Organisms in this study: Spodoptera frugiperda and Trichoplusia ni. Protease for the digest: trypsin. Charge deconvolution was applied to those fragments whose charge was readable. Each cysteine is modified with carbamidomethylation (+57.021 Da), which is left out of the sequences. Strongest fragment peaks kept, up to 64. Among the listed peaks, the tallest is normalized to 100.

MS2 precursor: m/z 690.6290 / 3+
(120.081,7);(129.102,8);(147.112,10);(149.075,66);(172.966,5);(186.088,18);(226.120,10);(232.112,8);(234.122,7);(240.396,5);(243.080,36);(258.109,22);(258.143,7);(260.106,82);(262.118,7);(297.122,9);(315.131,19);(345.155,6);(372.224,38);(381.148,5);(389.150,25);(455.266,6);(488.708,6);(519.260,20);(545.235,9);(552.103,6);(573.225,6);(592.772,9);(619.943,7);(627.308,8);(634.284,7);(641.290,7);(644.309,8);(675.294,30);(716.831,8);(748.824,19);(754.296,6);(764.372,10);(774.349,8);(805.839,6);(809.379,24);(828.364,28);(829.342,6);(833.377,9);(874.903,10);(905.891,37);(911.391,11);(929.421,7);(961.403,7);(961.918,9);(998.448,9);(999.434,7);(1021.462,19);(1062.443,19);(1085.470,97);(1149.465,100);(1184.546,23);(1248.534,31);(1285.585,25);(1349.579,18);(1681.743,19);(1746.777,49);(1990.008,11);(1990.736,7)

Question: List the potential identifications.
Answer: MQEANFTVSSM[Oxidation]HGDM[Oxidation]PQK
Est. probability: 99%

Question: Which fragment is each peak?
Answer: 120.081 [Imm-F], 129.102 [y1-H2O], 147.112 [y1], 186.088 [internal AN], 226.120 [internal PQ], 232.112 [a2], 234.122 [internal NF-CO], 243.080 [b2-NH3], 258.109 [internal QE], 258.143 [y2-NH3], 260.106 [b2], 262.118 [internal NF], 315.131 [internal EAN], 372.224 [y3], 389.150 [b3], 519.260 [y4], 627.308 [y6-CH4SO], 634.284 [y5], 675.294 [y12^2], 716.831 [y13-CH4SO^2], 748.824 [y13^2], 764.372 [y7-CH4SO], 805.839 [y14^2], 828.364 [y7], 905.891 [y16^2], 961.403 [y17-NH3^2], 1062.443 [y9], 1085.470 [y10-CH4SO], 1149.465 [y10], 1248.534 [y11], 1285.585 [y12-CH4SO], 1349.579 [y12], 1681.743 [y15], 1746.777 [y16-CH4SO]